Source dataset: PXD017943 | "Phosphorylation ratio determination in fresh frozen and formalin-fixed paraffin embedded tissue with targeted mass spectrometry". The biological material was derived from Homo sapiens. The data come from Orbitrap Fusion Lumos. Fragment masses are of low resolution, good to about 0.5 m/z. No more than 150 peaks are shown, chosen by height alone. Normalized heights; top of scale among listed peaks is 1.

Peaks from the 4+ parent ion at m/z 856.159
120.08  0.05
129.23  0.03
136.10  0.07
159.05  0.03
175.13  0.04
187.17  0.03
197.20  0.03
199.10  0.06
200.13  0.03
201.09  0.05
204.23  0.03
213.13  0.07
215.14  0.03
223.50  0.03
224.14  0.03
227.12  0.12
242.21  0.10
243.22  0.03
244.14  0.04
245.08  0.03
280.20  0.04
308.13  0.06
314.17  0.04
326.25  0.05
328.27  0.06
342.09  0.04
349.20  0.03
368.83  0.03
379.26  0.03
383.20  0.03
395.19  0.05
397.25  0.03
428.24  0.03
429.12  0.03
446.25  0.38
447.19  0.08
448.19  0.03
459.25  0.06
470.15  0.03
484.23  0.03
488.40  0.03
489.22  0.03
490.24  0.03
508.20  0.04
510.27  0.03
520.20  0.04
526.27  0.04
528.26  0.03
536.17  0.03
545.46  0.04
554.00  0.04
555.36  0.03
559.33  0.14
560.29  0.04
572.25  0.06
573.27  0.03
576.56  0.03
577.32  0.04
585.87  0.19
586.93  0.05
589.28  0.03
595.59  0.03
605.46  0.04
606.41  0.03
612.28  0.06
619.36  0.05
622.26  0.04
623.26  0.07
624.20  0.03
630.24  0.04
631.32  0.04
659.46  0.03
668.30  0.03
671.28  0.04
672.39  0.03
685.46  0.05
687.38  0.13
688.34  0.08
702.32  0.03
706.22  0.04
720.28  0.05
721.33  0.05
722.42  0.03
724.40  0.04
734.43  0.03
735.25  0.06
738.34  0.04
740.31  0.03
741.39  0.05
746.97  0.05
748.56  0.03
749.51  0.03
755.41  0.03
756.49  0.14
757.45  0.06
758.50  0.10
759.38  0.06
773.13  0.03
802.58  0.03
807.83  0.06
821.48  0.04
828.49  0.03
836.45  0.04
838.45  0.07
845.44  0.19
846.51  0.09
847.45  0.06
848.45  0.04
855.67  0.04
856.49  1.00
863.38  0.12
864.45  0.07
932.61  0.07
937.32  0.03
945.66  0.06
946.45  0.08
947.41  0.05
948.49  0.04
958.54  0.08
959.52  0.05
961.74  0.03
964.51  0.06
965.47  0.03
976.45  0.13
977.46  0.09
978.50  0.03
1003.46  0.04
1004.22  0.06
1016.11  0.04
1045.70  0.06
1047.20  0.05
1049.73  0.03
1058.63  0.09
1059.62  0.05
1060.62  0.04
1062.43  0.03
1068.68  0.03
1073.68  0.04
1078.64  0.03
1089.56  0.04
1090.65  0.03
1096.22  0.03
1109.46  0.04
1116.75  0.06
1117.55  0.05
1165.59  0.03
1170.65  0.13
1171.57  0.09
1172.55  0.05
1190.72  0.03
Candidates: {"LQYDVEDIITPEPETS[Phospho]PPFPDLSAQLPSSR": "likely", "LQYDVEDIITPEPET[Phospho]SPPFPDLSAQLPSSR": "unlikely", "LQYDVEDIIT[Phospho]PEPETSPPFPDLSAQLPSSR": "unlikely"}
The fragments leave the site open.
From protein: Syntaxin-binding protein 5-like (STXBP5L, Q9Y2K9)
Organism: Homo sapiens
Ions assigned (best match): 446.25 [y4], 845.44 [y8], 585.87 [y11^2], 756.49 [y14^2], 559.33 [y5], 687.38 [y6], 1170.65 [y11], 976.45 [b8], 863.38 [b7], 758.50 [y7], 242.21 [b2], 977.46 [b8 13C], 846.51 [y8 13C], 1171.57 [y11 13C], 958.54 [y9], 447.19 [y4 13C], 864.45 [b7 13C], 136.10 [Y immonium], 759.38 [y7 13C], 1116.75 [y20^2], 120.08 [F immonium], 741.39 [y7-NH3], 619.36 [b5], 520.20 [b4], 244.14 [y2-H2O], 560.29 [y5 13C], 1003.46 [y18^2], 1089.56 [b9], 175.13 [y1], 349.20 [y3], 1090.65 [b9 13C], 1190.72 [b10], 428.24 [y4-H2O]